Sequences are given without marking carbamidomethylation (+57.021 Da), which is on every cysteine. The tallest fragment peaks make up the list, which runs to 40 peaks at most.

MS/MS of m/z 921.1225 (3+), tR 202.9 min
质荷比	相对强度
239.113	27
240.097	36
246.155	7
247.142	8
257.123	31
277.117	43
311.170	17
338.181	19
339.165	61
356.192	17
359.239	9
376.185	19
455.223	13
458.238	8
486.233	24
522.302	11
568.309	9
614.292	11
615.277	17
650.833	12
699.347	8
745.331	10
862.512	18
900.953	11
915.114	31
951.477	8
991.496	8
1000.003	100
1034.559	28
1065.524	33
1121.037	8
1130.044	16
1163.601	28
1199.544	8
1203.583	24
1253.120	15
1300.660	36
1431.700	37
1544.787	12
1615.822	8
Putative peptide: QQVFEMPTGGAAIMHEGDNLLYLAR [confident, 99%]
Calculated mass: 2760.3364 Da; Matched intensity: 95%; Cleavages seen: 17 of 24; Observed mass: 2760.346 Da; Residues the ladder does not order: G9-A11, G17-D18, N19-L21, A24-R25
Assigned peaks: 246.155 is y2, 359.239 is y3, 522.302 is y4, 862.512 is y7, 1034.559 is y9, 1163.601 is y10, 1300.660 is y11, 650.833 is y11 2+, 1431.700 is y12, 1544.787 is y13, 1615.822 is y14, 900.953 is y17 2+, 951.477 is y18 2+, 1000.003 is y19 2+, 1065.524 is y20 2+, 1130.044 is y21 2+, 1203.583 is y22 2+, 1253.120 is y23 2+, 257.123 is b2, 356.192 is b3, 991.496 is y19-NH3 2+, 1121.037 is y21-H2O 2+, 239.113 is b2-H2O, 240.097 is b2-NH3, 338.181 is b3-H2O, 339.165 is b3-NH3, 486.233 is b4-NH3, 614.292 is b5-H2O, 615.277 is b5-NH3, 745.331 is b6-H2O, 1199.544 is b12-H2O, 915.114 is prec-H2O 3+, 247.142 is int VF, 277.117 is int FE, 376.185 is int VFE, 455.223 is int PTGGAA

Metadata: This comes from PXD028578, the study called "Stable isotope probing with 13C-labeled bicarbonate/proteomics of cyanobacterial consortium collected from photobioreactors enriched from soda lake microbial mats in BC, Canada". Species of origin: Phormidium sp. OSCR. Cell pellets lysed in SDT buffer with bead beating and heating; FASP tryptic digestion; nanoLC on 50 cm PepMap C18 column, 260 min gradient, Q Exactive Plus Orbitrap; 13C/12C of peptides by Calis-p. Recorded for this sample: material: cell pellet; treatment: 13C-bicarbonate (2% 13C); setting: stirred photobioreactor, 16:8 h light:dark. Proteolytic enzyme: trypsin. The technique used to fragment the peptides was HCD.